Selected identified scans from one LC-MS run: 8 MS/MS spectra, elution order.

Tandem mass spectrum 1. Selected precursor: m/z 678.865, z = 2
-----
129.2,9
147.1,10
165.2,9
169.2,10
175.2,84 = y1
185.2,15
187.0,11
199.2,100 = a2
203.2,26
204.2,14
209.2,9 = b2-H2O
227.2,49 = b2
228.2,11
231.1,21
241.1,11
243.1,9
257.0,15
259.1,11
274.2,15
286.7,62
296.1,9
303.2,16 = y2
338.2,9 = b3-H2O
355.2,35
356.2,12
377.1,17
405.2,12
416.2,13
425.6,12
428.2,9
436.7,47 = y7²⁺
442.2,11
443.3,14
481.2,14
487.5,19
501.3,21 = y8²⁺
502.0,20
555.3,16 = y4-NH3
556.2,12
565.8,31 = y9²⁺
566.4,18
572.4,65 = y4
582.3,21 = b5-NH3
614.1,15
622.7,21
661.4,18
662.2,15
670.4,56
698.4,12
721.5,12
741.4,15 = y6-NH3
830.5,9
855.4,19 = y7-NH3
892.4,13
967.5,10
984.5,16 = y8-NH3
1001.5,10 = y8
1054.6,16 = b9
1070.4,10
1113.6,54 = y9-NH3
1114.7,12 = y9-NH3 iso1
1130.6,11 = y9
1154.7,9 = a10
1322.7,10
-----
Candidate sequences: {"LIEENADLRQR": "99%"}
Calculated mass: 1355.7157 Da
Protein match: Cell wall synthesis protein Wag31 (wag31, A0R006)
Taxon: Mycolicibacterium smegmatis

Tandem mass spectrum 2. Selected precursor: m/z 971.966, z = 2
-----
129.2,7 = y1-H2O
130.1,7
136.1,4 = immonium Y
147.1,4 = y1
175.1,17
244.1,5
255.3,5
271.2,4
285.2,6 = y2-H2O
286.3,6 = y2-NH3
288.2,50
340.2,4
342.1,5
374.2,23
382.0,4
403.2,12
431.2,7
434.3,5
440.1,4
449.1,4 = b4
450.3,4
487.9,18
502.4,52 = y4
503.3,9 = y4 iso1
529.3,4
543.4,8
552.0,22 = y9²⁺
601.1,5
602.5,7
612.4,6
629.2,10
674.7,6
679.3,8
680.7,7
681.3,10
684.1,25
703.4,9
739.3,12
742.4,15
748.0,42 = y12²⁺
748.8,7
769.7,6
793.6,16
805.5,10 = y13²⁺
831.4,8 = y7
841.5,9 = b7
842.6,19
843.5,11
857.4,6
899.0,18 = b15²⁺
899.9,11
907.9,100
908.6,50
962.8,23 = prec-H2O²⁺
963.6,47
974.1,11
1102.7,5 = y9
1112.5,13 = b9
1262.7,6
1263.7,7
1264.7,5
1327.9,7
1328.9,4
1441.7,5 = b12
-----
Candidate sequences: {"LGYDNYDRDLTDAQRK": "90%"}
Calculated mass: 1941.9181 Da
Protein match: Glutamate--tRNA ligase (gltX, A0QUY7)
Taxon: Mycolicibacterium smegmatis

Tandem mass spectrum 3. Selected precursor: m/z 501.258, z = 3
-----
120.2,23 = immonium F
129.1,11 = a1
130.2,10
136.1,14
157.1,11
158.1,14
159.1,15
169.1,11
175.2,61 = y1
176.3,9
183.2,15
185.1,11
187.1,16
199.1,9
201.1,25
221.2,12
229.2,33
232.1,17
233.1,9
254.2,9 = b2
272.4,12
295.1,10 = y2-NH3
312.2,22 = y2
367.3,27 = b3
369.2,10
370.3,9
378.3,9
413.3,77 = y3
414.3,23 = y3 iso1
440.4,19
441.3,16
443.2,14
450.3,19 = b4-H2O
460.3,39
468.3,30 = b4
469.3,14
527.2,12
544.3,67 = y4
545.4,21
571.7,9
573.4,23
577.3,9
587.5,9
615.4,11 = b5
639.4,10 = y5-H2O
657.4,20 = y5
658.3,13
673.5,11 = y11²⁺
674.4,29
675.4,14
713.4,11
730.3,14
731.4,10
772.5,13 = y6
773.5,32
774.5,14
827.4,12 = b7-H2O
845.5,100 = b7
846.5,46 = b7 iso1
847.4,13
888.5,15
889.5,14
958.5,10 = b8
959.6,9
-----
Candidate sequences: {"RPITFDDLMTHR": "99%"}
Calculated mass: 1500.7507 Da

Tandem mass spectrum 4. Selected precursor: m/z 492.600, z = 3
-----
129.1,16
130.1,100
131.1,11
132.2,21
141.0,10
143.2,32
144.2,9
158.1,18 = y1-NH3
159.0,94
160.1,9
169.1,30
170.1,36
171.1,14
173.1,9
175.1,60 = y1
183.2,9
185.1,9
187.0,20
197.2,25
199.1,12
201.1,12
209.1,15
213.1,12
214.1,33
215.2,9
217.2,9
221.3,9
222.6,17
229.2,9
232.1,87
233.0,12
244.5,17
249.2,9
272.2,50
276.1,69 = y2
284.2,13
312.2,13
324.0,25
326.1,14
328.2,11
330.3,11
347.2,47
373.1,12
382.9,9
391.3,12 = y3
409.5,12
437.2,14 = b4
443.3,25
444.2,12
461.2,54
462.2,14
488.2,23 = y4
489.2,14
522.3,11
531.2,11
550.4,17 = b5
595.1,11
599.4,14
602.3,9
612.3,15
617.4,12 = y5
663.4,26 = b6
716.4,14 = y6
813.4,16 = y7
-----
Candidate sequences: {"EHGLLLPVEPDTR": "99%"}
Calculated mass: 1474.7780 Da

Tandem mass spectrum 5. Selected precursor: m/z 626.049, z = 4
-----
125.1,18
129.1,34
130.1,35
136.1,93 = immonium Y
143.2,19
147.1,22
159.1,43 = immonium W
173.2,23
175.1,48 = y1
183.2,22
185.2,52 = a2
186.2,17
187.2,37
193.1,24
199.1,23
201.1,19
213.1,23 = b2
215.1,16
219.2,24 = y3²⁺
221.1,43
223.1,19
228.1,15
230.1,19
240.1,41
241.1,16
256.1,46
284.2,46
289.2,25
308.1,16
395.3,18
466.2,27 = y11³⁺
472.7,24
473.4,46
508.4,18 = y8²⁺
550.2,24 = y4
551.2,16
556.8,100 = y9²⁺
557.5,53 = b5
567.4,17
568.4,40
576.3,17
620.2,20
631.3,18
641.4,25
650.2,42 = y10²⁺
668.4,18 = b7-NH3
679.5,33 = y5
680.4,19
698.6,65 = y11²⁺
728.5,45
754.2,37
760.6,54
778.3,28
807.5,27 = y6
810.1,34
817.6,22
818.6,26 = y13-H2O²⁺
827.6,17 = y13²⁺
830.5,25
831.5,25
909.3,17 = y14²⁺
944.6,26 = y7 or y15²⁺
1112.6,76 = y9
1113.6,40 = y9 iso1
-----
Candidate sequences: {"VLNDDGAYEEPWPAHKELFDR": "99%"}
Calculated mass: 2500.1659 Da
Protein match: Enoyl-CoA hydratase (MSMEG_5639, A0R3Y5)
Taxon: Mycolicibacterium smegmatis

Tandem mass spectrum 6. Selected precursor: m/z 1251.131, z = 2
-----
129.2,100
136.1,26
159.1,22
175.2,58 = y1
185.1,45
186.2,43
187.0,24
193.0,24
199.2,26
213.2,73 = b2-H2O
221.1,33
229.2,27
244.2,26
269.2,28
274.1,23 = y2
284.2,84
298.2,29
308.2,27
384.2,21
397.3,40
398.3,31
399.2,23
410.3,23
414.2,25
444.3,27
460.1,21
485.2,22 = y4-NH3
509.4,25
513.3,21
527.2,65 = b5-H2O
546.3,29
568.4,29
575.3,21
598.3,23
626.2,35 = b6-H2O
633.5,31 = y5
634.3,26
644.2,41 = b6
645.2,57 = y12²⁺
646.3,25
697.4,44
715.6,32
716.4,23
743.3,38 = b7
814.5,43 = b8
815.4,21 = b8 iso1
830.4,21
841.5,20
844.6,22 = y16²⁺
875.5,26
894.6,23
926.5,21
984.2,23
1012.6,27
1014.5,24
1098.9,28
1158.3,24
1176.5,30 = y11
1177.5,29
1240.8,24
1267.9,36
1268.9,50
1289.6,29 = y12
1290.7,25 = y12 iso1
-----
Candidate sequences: {"ETGKEVVAVAIDLGQGGEDMEVVR": "90%"}
Calculated mass: 2500.2479 Da
Protein match: Argininosuccinate synthase (argG, A0QYS6)
Taxon: Mycolicibacterium smegmatis

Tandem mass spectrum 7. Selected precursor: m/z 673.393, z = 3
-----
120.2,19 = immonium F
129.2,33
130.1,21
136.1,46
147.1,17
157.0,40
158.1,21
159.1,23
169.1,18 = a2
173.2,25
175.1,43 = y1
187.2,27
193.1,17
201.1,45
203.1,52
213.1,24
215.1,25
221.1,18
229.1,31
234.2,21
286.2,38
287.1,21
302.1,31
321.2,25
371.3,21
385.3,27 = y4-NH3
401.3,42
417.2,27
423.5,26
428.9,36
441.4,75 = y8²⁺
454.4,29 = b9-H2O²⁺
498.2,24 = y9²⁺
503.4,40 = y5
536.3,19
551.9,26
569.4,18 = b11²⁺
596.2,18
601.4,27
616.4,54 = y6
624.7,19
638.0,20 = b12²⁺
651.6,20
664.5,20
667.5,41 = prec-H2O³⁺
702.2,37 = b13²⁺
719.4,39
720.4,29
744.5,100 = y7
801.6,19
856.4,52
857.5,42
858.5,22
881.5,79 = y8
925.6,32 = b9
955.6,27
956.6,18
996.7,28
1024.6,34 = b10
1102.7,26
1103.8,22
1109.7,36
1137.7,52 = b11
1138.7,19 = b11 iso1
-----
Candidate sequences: {"VPFRGPLGTVIHQLTGGLR": "90%"}
Calculated mass: 2017.1585 Da
Protein match: Inosine-5'-monophosphate dehydrogenase (guaB, I7G4D6)
Taxon: Mycolicibacterium smegmatis

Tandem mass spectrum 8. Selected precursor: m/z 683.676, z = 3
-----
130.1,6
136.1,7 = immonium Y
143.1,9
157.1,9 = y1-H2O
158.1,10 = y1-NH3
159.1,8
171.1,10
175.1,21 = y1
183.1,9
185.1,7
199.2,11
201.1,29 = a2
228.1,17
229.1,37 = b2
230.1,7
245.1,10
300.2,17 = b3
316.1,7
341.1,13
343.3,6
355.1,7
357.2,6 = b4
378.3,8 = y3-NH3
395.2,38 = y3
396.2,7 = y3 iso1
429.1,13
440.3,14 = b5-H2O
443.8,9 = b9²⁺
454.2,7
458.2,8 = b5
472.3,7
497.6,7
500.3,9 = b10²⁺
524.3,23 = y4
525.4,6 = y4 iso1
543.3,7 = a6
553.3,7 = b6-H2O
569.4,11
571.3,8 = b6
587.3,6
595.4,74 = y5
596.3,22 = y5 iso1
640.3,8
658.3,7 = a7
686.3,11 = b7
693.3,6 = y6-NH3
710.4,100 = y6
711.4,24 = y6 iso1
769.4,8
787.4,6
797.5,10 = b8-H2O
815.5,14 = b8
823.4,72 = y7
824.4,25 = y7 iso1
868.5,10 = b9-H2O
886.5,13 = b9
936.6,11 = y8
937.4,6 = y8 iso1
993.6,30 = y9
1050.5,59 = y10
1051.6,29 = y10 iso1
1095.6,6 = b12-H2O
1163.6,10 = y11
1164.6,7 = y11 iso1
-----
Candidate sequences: {"VEAGTLDEALGGLLDAEGYR": "99%"}
Calculated mass: 2048.0062 Da
Protein match: Glycine cleavage system H protein (gcvH, A0QYG3)
Taxon: Mycolicibacterium smegmatis

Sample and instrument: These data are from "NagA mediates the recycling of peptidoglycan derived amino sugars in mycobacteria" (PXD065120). The sample material stems from Mycolicibacterium smegmatis. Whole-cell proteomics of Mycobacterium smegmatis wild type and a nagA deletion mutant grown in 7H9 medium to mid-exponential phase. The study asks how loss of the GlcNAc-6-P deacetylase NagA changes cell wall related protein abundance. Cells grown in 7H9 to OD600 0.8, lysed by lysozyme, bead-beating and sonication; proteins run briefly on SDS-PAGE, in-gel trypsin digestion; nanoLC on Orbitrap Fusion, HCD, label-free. The sample: material: whole cells; medium: Middlebrook 7H9; time: mid-exponential phase (OD600 0.8); genotype: wild type. Proteins were cut into peptides with trypsin. Spectra from Orbitrap Fusion. Low-resolution MS/MS; allow 0.5 m/z on fragment masses.